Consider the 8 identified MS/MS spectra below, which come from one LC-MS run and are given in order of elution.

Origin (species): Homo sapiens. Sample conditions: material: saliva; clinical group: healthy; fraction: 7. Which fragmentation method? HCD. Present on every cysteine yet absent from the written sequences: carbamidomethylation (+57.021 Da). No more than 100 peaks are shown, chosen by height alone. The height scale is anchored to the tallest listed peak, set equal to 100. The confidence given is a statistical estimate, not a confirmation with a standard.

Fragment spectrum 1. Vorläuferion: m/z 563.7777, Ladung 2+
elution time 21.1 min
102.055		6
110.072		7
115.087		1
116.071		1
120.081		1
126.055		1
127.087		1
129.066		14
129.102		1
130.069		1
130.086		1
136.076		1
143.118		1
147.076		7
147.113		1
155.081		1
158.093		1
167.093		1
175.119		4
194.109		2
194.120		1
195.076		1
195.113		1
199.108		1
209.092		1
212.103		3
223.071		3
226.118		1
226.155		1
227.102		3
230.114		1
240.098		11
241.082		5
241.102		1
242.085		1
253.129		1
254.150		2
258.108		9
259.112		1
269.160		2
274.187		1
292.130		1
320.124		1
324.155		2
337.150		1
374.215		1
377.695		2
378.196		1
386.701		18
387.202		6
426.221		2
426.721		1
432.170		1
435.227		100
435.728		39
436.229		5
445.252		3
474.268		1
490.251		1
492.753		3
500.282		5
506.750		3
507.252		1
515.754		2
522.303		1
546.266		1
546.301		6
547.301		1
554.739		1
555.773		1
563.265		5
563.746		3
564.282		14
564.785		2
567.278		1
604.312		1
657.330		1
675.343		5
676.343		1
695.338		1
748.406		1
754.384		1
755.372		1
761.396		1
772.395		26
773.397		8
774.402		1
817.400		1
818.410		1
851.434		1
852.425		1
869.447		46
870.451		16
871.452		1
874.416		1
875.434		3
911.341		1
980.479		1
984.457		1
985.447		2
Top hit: EQPPETAAQR (high)
Mass error: -0.5 ppm
Protein's organism: Homo sapiens
Explained peaks: 102.055 a1, 158.093 y1-NH3, 175.119 y1, 195.113 PP internal, 199.108 PE-CO internal, 209.092 PE-H2O internal, 226.118 QP internal, 227.102 PE internal, 230.114 a2, 240.098 b2-H2O, 241.082 b2-NH3, 241.102 b2-H2O 13C, 242.085 b2-NH3 13C, 258.108 b2, 259.112 b2 13C, 324.155 PPE internal, 337.150 b3-H2O, 374.215 y3, 377.695 y7-H2O^2+, 378.196 y7-H2O^2+ 13C, 386.701 y7^2+, 387.202 y7^2+ 13C, 426.221 y8-H2O^2+, 426.721 y8-H2O^2+ 13C, 435.227 y8^2+, 435.728 y8^2+ 13C, 436.229 y8^2+ 13C2, 445.252 y4, 490.251 y9-H2O^2+, 546.301 y5, 547.301 y5 13C, 567.278 PPETAA internal, 657.330 y6-H2O, 675.343 y6, 676.343 y6 13C, 754.384 y7-H2O, 755.372 y7-NH3, 772.395 y7, 773.397 y7 13C, 774.402 y7 13C2, 851.434 y8-H2O, 852.425 y8-NH3, 869.447 y8, 870.451 y8 13C, 871.452 y8 13C2, 980.479 y9-NH3

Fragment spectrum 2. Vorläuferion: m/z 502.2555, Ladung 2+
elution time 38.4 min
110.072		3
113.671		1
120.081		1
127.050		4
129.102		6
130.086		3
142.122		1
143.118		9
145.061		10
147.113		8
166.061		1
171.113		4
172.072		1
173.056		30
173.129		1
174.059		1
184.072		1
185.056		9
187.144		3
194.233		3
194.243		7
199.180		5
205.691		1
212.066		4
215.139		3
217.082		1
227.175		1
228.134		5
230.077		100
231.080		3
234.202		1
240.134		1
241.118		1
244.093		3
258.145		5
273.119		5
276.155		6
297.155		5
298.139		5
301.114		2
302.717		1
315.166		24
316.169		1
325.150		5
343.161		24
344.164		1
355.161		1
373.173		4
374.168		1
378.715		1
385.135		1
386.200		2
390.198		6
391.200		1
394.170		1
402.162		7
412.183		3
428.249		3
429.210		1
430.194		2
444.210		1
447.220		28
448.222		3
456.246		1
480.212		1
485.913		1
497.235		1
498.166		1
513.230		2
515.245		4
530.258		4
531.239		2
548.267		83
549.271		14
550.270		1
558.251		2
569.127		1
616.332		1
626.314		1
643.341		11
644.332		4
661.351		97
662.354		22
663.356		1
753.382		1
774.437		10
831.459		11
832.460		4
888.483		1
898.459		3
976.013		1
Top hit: DGGLLTGNEK (high)
Mass error: -1.7 ppm
Protein's organism: Homo sapiens
Explained peaks: 129.102 y1-H2O, 130.086 y1-NH3, 143.118 GL-CO internal, 145.061 a2, 147.113 y1, 171.113 GL internal, 172.072 GN internal, 173.056 b2, 174.059 b2 13C, 187.144 LT-CO internal, 199.180 LL-CO internal, 212.066 b3-H2O, 215.139 LT internal, 227.175 LL internal, 228.134 GGL internal, 230.077 b3, 231.080 b3 13C, 244.093 NE internal, 258.145 y2-H2O, 273.119 TGN internal, 276.155 y2, 301.114 GNE internal, 315.166 a4, 316.169 a4 13C, 325.150 b4-H2O, 343.161 b4, 344.164 b4 13C, 373.173 y3-NH3, 378.715 y7-H2O^2+, 386.200 LTGN internal, 390.198 y3, 391.200 y3 13C, 402.162 TGNE internal, 428.249 a5, 429.210 y4-H2O, 430.194 y4-NH3, 447.220 y4, 448.222 y4 13C, 456.246 b5, 530.258 y5-H2O, 531.239 y5-NH3, 548.267 y5, 549.271 y5 13C, 550.270 y5 13C2, 643.341 y6-H2O, 661.351 y6, 662.354 y6 13C, 663.356 y6 13C2, 774.437 y7, 831.459 y8, 832.460 y8 13C, 888.483 y9

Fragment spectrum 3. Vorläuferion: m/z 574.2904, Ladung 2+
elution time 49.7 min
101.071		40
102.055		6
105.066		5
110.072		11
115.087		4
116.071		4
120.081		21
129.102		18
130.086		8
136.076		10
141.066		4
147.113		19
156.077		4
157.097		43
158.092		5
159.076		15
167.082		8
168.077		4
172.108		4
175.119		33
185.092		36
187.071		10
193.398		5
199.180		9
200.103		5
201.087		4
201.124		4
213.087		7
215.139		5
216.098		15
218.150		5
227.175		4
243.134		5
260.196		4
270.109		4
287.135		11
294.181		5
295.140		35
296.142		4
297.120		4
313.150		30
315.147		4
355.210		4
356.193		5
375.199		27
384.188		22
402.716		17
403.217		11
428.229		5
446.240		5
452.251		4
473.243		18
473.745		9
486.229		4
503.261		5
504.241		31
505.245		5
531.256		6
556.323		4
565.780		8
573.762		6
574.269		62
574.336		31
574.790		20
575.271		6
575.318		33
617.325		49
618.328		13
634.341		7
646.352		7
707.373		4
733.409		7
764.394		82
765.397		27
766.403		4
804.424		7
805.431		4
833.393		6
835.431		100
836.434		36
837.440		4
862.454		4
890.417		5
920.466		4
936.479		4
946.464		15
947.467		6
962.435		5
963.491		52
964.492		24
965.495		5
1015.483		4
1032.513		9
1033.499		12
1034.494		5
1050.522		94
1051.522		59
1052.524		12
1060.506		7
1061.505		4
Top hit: PSQAFLEAER (high)
Mass error: -0.6 ppm
Protein's organism: Homo sapiens
Explained peaks: 101.071 immonium Q, 102.055 immonium E, 120.081 immonium F, 157.097 a2, 158.092 y1-NH3, 167.082 b2-H2O, 172.108 QA-CO internal, 175.119 y1, 185.092 b2, 200.103 QA internal, 201.087 EA internal, 215.139 LE-CO internal, 216.098 SQ internal, 243.134 LE internal, 287.135 y2-NH3, 295.140 b3-H2O, 296.142 b3-H2O 13C, 313.150 b3, 356.193 a4, 375.199 y3, 384.188 b4, 473.243 y8-H2O^2+, 473.745 y8-H2O^2+ 13C, 486.229 y4-H2O, 503.261 a5, 504.241 y4, 505.245 y4 13C, 531.256 b5, 565.780 prec-NH3^2+, 617.325 y5, 618.328 y5 13C, 764.394 y6, 765.397 y6 13C, 766.403 y6 13C2, 835.431 y7, 836.434 y7 13C, 837.440 y7 13C2, 946.464 y8-NH3, 947.467 y8-NH3 13C, 963.491 y8, 964.492 y8 13C, 965.495 y8 13C2, 1032.513 y9-H2O, 1033.499 y9-NH3, 1034.494 y9-NH3 13C, 1050.522 y9, 1051.522 y9 13C, 1052.524 y9 13C2

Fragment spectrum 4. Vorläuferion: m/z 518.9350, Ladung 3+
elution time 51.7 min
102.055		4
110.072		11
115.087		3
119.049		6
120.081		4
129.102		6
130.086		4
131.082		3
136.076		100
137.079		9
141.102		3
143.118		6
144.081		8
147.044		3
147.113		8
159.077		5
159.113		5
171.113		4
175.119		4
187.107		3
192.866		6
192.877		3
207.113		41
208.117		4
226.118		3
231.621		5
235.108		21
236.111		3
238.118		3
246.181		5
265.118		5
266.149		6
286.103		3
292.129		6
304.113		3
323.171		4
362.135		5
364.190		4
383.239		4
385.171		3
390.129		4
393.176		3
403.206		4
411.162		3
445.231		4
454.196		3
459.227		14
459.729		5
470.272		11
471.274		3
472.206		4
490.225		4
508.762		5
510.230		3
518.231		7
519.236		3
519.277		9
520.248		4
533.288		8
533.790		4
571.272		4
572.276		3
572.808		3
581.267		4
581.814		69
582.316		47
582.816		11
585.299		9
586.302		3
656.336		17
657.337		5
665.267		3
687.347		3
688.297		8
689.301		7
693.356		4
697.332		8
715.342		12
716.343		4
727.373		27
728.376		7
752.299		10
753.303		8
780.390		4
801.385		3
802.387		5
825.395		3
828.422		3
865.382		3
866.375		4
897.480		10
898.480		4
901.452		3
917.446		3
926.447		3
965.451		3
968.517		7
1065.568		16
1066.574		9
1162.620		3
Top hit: YAGTPPAGLAADSHVK (high)
Mass error: -0.4 ppm
Protein's organism: Homo sapiens
Explained peaks: 110.072 immonium H, 129.102 y1-H2O, 130.086 y1-NH3, 131.082 GT-CO internal, 136.076 immonium Y, 137.079 immonium Y 13C, 143.118 GL-CO internal, 147.113 y1, 159.077 GT internal, 171.113 GL internal, 207.113 a2, 208.117 a2 13C, 226.118 PAG internal, 235.108 b2, 236.111 b2 13C, 246.181 y2, 266.149 PPA internal, 292.129 b3, 323.171 PPAG internal, 364.190 y7^2+, 383.239 y3, 393.176 b4, 411.162 ADSH internal, 470.272 y4, 471.274 y4 13C, 490.225 b5, 533.288 y11^2+, 533.790 y11^2+ 13C, 572.808 y12-H2O^2+, 581.814 y12^2+, 582.316 y12^2+ 13C, 582.816 y12^2+ 13C2, 585.299 y5, 586.302 y5 13C, 656.336 y6, 657.337 y6 13C, 687.347 a8, 697.332 b8-H2O, 715.342 b8, 716.343 b8 13C, 727.373 y7, 728.376 y7 13C, 828.422 b9, 897.480 y9, 898.480 y9 13C, 968.517 y10, 1065.568 y11, 1066.574 y11 13C, 1162.620 y12

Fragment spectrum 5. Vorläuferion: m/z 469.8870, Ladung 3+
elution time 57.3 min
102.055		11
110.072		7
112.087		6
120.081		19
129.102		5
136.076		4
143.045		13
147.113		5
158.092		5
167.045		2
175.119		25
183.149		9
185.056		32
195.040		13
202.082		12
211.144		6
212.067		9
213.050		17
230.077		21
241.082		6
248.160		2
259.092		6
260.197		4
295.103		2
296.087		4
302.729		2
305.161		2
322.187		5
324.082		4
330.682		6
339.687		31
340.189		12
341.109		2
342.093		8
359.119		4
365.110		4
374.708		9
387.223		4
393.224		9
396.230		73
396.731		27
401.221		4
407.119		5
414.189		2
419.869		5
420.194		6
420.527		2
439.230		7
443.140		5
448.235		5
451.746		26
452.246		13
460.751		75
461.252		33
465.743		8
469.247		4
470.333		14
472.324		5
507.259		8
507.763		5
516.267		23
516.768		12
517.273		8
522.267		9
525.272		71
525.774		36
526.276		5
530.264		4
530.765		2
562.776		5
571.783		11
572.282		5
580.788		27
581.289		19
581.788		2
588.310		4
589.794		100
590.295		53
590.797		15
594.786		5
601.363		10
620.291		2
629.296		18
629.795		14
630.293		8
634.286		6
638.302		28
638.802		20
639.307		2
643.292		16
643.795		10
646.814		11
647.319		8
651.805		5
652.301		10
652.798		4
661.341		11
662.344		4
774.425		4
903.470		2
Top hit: DNEEEIREAFR (high)
Mass error: -2.4 ppm
Protein's organism: Homo sapiens
Explained peaks: 102.055 immonium E, 112.087 immonium R-NH3, 120.081 immonium F, 158.092 y1-NH3, 175.119 y1, 202.082 a2, 212.067 b2-H2O, 213.050 b2-NH3, 230.077 b2, 241.082 EE-H2O internal, 259.092 EE internal, 305.161 y2-NH3, 322.187 y2, 330.682 y5-H2O^2+, 339.687 y5^2+, 340.189 y5^2+ 13C, 341.109 b3-H2O, 342.093 b3-NH3, 359.119 b3, 387.223 y6-H2O^2+, 393.224 y3, 396.230 y6^2+, 396.731 y6^2+ 13C, 451.746 y7-H2O^2+, 452.246 y7-H2O^2+ 13C, 460.751 y7^2+, 461.252 y7^2+ 13C, 516.267 y8-H2O^2+, 516.768 y8-H2O^2+ 13C, 517.273 y8-H2O^2+ 13C2, 522.267 y4, 525.272 y8^2+, 525.774 y8^2+ 13C, 526.276 y8^2+ 13C2, 580.788 y9-H2O^2+, 581.289 y9-H2O^2+ 13C, 581.788 y9-H2O^2+ 13C2, 589.794 y9^2+, 590.295 y9^2+ 13C, 590.797 y9^2+ 13C2, 638.302 y10-NH3^2+, 638.802 y10-NH3^2+ 13C, 639.307 y10-NH3^2+ 13C2, 646.814 y10^2+, 647.319 y10^2+ 13C, 661.341 y5-NH3, 662.344 y5-NH3 13C, 774.425 y6-NH3, 903.470 y7-NH3

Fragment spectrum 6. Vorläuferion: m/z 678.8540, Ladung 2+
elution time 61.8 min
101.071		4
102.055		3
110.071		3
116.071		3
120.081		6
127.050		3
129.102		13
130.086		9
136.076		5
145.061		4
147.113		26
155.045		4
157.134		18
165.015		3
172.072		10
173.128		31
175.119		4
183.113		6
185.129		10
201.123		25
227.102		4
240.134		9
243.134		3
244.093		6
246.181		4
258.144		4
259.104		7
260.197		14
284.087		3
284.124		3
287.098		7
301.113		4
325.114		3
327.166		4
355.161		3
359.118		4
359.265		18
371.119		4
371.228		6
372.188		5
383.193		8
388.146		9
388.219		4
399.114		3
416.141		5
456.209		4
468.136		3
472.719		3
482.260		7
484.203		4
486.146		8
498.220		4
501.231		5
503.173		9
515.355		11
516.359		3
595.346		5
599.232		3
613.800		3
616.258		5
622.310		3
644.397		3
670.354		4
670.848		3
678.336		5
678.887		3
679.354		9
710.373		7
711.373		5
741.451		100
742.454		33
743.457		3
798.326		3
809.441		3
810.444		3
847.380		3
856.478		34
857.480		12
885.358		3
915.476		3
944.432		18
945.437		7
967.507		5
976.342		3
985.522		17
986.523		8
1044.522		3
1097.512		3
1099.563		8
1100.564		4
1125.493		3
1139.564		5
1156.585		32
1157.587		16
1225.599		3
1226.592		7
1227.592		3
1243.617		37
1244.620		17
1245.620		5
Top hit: ISGNEDPEGVVLK (high)
Mass error: +0.1 ppm
Protein's organism: Homo sapiens
Explained peaks: 102.055 immonium E, 127.050 SG-H2O internal, 129.102 y1-H2O, 130.086 y1-NH3, 145.061 SG internal, 147.113 y1, 172.072 GN internal, 173.128 a2, 183.113 b2-H2O, 201.123 b2, 227.102 PE internal, 240.134 b3-H2O, 244.093 NE internal, 258.144 b3, 259.104 SGN internal, 260.197 y2, 284.124 PEG internal, 301.113 GNE internal, 355.161 b4-NH3, 359.118 NED internal, 359.265 y3, 371.228 y7^2+, 372.188 b4, 383.193 PEGV internal, 388.146 SGNE internal, 416.141 GNED internal, 482.260 PEGVV internal, 484.203 b5-NH3, 501.231 b5, 515.355 y5, 516.359 y5 13C, 595.346 PEGVVL internal, 599.232 b6-NH3, 613.800 y12-NH3^2+, 616.258 b6, 622.310 y12^2+, 644.397 y6, 741.451 y7, 742.454 y7 13C, 743.457 y7 13C2, 856.478 y8, 857.480 y8 13C, 967.507 y9-H2O, 985.522 y9, 986.523 y9 13C, 1097.512 b11, 1099.563 y10, 1100.564 y10 13C, 1139.564 y11-NH3, 1156.585 y11, 1157.587 y11 13C, 1225.599 y12-H2O, 1226.592 y12-NH3, 1227.592 y12-NH3 13C, 1243.617 y12, 1244.620 y12 13C, 1245.620 y12 13C2

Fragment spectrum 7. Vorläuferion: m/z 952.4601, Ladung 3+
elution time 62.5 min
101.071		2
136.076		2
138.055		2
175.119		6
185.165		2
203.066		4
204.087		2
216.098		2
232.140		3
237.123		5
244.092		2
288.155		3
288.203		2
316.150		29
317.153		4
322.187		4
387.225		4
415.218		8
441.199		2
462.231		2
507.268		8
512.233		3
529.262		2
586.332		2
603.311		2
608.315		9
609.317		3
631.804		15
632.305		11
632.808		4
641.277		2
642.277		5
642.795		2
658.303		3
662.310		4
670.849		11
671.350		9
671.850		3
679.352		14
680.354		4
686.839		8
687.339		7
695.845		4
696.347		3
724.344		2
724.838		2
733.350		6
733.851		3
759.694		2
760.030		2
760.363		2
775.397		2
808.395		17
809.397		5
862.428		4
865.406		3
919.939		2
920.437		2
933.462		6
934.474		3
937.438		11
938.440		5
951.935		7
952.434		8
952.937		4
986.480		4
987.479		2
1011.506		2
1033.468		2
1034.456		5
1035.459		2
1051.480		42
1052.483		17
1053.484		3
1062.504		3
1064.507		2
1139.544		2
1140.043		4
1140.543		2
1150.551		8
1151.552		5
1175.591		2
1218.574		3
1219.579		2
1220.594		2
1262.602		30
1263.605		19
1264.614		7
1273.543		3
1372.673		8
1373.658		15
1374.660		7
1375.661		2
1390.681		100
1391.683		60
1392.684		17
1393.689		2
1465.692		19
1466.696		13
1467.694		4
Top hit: N[+0.9840]DTGFYTLHVIKSDLVNEEATGQFR (fairly high)
Mass error: -6.6 ppm
Protein's organism: Homo sapiens
Explained peaks: 101.071 immonium Q, 136.076 immonium Y, 175.119 y1, 203.066 a2, 216.098 NE-CO internal, 244.092 NE internal, 316.150 SDL internal, 317.153 SDL internal 13C, 322.187 y2, 415.218 SDLV internal, 507.268 y4, 608.315 y5, 609.317 y5 13C, 631.804 b11^2+, 632.305 b11^2+ 13C, 632.808 b11^2+ 13C2, 679.352 y6, 680.354 y6 13C, 724.344 y13-H2O^2+, 724.838 y13-NH3^2+, 733.350 y13^2+, 733.851 y13^2+ 13C, 808.395 y7, 809.397 y7 13C, 937.438 y8, 938.440 y8 13C, 1033.468 y9-H2O, 1034.456 y9-NH3, 1035.459 y9-NH3 13C, 1051.480 y9, 1052.483 y9 13C, 1053.484 y9 13C2, 1150.551 y10, 1151.552 y10 13C, 1262.602 b11, 1263.605 b11 13C, 1264.614 b11 13C2, 1465.692 y13, 1466.696 y13 13C, 1467.694 y13 13C2

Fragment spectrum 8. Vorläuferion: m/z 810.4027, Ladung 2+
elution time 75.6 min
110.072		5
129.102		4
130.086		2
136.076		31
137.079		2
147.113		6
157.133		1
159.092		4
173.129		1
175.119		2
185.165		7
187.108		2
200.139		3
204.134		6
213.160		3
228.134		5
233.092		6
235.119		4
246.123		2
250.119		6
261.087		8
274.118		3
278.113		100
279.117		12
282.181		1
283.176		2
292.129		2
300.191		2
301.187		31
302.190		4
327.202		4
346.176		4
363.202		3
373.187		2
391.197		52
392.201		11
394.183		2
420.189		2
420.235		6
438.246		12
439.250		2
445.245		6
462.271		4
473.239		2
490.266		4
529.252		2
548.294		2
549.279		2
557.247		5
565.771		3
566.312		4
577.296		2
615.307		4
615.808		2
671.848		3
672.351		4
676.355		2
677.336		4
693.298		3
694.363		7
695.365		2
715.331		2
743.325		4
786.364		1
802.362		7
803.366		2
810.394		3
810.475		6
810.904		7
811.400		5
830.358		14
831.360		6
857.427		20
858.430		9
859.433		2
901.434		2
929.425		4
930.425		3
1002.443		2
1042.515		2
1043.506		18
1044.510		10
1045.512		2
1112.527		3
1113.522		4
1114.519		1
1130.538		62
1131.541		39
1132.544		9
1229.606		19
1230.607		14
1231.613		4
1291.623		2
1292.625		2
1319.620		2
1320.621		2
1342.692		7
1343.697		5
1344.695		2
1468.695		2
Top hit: YNLVSWYQQHPGK (high)
Mass error: +1.0 ppm
Protein's organism: Homo sapiens
Explained peaks: 110.072 immonium H, 129.102 y1-H2O, 130.086 y1-NH3, 136.076 immonium Y, 137.079 immonium Y 13C, 147.113 y1, 159.092 immonium W, 185.165 LV-CO internal, 187.108 y2-NH3, 200.139 NL-CO internal, 204.134 y2, 213.160 LV internal, 228.134 NL internal, 235.119 HP internal, 246.123 SW-CO internal, 250.119 a2, 261.087 b2-NH3, 274.118 SW internal, 278.113 b2, 279.117 b2 13C, 282.181 LVS-H2O internal, 283.176 y3-H2O, 292.129 YQ internal, 300.191 LVS internal, 301.187 y3, 302.190 y3 13C, 327.202 NLV internal, 363.202 a3, 373.187 b3-H2O, 391.197 b3, 392.201 b3 13C, 394.183 QQH internal, 420.189 YQQ internal, 420.235 y4-H2O, 438.246 y4, 439.250 y4 13C, 462.271 a4, 473.239 b4-NH3, 490.266 b4, 549.279 y5-NH3, 557.247 YQQH internal, 565.771 y9^2+, 577.296 b5, 615.307 y10^2+, 615.808 y10^2+ 13C, 671.848 y11^2+, 672.351 y11^2+ 13C, 677.336 y6-NH3, 694.363 y6, 695.365 y6 13C, 857.427 y7, 858.430 y7 13C, 859.433 y7 13C2, 1043.506 y8, 1044.510 y8 13C, 1045.512 y8 13C2, 1112.527 y9-H2O, 1113.522 y9-H2O 13C, 1114.519 y9-H2O 13C2, 1130.538 y9, 1131.541 y9 13C, 1132.544 y9 13C2, 1229.606 y10, 1230.607 y10 13C, 1231.613 y10 13C2, 1291.623 a10, 1292.625 a10 13C, 1319.620 b10, 1320.621 b10 13C, 1342.692 y11, 1343.697 y11 13C, 1344.695 y11 13C2